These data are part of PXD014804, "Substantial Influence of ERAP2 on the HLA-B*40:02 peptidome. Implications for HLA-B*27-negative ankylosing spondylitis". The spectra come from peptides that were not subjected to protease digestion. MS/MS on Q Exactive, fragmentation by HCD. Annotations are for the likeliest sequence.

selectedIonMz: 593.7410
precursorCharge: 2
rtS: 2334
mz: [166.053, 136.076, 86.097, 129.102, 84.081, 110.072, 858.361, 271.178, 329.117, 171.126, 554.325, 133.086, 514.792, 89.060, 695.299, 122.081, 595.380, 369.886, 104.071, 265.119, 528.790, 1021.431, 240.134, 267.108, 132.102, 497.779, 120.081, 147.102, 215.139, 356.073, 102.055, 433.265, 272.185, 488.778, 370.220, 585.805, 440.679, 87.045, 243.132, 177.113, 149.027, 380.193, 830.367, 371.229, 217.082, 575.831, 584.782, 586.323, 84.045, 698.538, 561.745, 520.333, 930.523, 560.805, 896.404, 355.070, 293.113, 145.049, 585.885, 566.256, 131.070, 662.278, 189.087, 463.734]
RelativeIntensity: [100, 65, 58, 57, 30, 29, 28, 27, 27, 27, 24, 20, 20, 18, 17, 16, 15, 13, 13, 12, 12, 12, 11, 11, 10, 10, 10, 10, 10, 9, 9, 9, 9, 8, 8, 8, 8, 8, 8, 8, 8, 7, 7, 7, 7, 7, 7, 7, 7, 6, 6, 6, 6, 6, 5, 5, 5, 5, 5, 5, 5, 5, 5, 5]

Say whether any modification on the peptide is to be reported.
Yes (oxidation on M9).

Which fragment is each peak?
166.053: y1, 329.117: y2, 243.132: b2, 380.193: b3, 566.256: b5, 695.299: b6, 858.361: b7, 1021.431: b8, 265.119: y2-CH4SO, 215.139: a2, 830.367: a7, 84.045: E-H2O immonium, 86.097: L/I immonium, 102.055: E immonium, 110.072: H immonium, 136.076: Y immonium

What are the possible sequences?
1. LEHEGEYYM[+15.9949] (firm)

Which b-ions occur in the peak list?
b2, b3, b5, b6, b7 and b8.